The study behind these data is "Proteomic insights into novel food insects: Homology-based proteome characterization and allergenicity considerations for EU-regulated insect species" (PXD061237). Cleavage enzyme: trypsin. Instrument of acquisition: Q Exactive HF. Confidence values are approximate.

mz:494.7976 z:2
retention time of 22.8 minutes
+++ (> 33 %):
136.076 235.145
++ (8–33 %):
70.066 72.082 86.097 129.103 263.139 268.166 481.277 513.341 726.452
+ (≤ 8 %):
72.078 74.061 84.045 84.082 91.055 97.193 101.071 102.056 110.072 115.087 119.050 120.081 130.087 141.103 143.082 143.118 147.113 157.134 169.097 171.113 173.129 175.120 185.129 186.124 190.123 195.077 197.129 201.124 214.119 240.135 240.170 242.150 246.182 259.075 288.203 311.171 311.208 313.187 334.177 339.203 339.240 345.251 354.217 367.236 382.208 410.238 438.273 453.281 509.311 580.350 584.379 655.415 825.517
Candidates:
1) YVAAAPAVVK	99%
PTMs: none
Molecular formula: C47H77N11O12
Monoisotopic mass: 987.5753 Da
Intensity explained: 80%
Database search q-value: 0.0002
Order not fixed by the main ion series: P6-A7
Peak assignments: 136.076 [imm(Y)] | 235.145 [a2] | 72.082 [imm(V)] | 726.452 [y8] | 513.341 [y5] | 263.139 [b2] | 268.166 [PAV internal] | 70.066 [imm(P)] | 129.103 [y1-H2O] | 169.097 [AP internal] | 655.415 [y7] | 147.113 [y1] | 584.379 [y6] | 367.236 [PAVV internal] | 84.082 [imm(K-NH3)] | 246.182 [y2] | 143.082 [AA internal] | 339.203 [APAV internal] | 311.171 [AAAP internal] | 345.251 [y3] | 115.087 [AA-CO internal] | 143.118 [VA-CO internal] | 240.135 [AAP internal] | 334.177 [b3] | 171.113 [VA internal] | 130.087 [y1-NH3] | 825.517 [y9] | 214.119 [AAA internal] | 141.103 [AP-CO internal] | 242.150 [VAA internal] | 313.187 [VAAA internal]